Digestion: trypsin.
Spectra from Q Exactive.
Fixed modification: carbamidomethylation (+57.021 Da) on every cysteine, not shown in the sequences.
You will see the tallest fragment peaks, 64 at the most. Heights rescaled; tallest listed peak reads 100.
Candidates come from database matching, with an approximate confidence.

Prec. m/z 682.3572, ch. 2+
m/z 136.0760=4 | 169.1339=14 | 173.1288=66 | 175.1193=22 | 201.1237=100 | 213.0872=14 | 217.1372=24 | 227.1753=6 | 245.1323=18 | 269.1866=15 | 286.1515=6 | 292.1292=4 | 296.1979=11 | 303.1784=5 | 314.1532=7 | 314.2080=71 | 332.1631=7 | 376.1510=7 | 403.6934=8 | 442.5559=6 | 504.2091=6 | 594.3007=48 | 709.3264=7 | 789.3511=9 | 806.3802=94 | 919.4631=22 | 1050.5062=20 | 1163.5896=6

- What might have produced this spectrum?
  SLLMLPDYQQR, probability 99%

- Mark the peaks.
  y1	175.1193
y2	303.1784
y4	594.3007
y5	709.3264
y6	806.3802
y6++	403.6934
y7	919.4631
y8	1050.5062
y9	1163.5896
b2	201.1237
b3	314.2080
y2-NH3	286.1515
y6-NH3	789.3511
b3-H2O	296.1979
a2	173.1288
int. PD	213.0872
int. LM-CO	217.1372
int. LL	227.1753
int. LM	245.1323
int. YQ	292.1292
int. PDY	376.1510
int. PDYQ	504.2091
imm. Y	136.0760

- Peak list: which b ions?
  b2 and b3.